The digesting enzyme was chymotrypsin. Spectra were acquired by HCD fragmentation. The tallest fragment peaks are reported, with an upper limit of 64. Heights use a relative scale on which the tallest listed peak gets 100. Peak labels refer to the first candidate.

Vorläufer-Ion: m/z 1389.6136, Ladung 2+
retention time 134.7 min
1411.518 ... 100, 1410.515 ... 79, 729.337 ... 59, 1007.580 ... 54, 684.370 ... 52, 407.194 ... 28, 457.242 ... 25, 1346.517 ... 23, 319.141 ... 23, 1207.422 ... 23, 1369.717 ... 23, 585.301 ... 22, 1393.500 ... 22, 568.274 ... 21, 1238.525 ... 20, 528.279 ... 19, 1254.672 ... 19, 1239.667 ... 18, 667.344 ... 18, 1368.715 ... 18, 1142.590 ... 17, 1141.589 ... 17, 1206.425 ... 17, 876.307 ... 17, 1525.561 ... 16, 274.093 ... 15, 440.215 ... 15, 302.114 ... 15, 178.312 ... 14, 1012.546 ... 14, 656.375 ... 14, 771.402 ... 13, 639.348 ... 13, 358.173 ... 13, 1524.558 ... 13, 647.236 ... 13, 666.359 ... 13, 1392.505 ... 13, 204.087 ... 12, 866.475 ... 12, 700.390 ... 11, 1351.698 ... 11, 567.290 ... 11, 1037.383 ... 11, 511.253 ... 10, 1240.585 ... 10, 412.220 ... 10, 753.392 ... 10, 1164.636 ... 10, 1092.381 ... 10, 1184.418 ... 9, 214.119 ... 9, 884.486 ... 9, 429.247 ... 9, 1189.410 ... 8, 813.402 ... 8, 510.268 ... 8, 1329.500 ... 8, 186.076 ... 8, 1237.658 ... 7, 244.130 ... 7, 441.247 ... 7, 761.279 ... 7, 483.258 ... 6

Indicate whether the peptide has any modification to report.
Yes, it has oxidation on M17.

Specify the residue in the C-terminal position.
W = tryptophan.

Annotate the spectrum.
319.14 is y2 +NW | 1037.38 is y9 | 1184.42 is y10 +M(ox) | 1410.52 is y12 +PE | 1524.56 is y13 +N | 244.13 is b3 +SGV | 358.17 is b4 +N | 457.24 is b5 +V | 528.28 is b6 +A | 585.30 is b7 +G | 684.37 is b8 +V | 771.40 is b9 +S | 884.49 is b10 +L | 1012.55 is b11 +Q | 1141.59 is b12 +E | 1254.67 is b13 +L | 1368.72 is b14 +N | 302.11 is y2-17 | 1346.52 is y12-64 | 1392.51 is y12-18 | 1393.50 is y12-17 | 440.22 is b5-17 | 510.27 is b6-18 | 511.25 is b6-17 | 567.29 is b7-18 | 568.27 is b7-17 | 666.36 is b8-18 | 667.34 is b8-17 | 753.39 is b9-18 | 866.48 is b10-18 | 1351.70 is b14-17 | 429.25 is a5 | 656.38 is a8 | 214.12 is int VN | 647.24 is int PEM(ox)GTD | 1142.59 is b12 13C | 1369.72 is b14 13C | 1411.52 is y12 13C | 1525.56 is y13 13C

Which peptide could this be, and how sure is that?
SGVNVAGVSLQELNPEM(ox)GTDNDSENW
Estimated probability: 99%

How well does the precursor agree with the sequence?
Calculation gives m/z 1389.6116, hence an error of +1.4 ppm.

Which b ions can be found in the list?
b3, b4, b5, b6, b7, b8, b9, b10, b11, b12, b13 and b14.

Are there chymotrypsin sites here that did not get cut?
2; cleavage was missed after L10 and L13.